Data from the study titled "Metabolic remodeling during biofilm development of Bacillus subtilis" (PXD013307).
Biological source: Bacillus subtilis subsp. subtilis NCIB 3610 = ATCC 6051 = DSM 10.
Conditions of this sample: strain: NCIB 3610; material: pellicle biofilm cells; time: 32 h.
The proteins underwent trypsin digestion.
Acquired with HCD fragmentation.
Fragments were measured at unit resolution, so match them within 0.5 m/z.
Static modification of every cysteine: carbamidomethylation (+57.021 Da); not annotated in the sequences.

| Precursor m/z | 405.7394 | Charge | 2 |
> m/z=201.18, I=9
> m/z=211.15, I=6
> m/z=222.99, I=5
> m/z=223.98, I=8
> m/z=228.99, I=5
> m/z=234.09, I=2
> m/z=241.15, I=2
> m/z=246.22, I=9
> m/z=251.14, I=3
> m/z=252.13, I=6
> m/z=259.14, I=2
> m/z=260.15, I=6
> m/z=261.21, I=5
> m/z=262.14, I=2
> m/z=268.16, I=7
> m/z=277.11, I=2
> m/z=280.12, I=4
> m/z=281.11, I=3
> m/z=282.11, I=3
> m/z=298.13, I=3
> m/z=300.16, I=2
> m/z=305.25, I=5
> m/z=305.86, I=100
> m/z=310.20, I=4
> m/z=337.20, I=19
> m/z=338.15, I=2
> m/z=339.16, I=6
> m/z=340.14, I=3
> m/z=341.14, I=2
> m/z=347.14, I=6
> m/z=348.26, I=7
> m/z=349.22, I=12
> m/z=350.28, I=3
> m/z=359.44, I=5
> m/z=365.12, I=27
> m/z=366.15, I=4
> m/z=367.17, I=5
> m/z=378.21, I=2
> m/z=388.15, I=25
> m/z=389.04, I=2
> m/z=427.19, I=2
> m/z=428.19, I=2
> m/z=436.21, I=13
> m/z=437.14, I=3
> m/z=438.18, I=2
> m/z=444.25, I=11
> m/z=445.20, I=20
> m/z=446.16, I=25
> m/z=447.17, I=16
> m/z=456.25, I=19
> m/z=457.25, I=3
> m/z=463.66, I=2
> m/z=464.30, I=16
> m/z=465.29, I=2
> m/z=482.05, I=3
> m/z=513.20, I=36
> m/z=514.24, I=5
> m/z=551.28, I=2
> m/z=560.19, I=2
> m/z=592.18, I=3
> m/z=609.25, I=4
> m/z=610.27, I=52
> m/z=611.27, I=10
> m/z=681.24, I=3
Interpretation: EAPGPLVK
Estimated probability: 99%
Mods: none; Share of listed intensity explained: 45%; Cleavages seen: 4 of 7; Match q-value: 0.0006; Protein: Teichoic acid poly(glycerol phosphate) polymerase (tagF, P13485); Species: Bacillus subtilis; Stretches of unproven order: E1-A2, P5-L6, V7-K8
Peak labels: {"y2": 246.22, "y4": 456.25, "y5": 513.20, "y6": 610.27, "y6(2+)": 305.86, "b2": 201.18, "b3": 298.13, "b3-H2O": 280.12, "b4-H2O": 337.20, "y4 M+1": 457.25, "y5 M+1": 514.24, "y6 M+1": 611.27}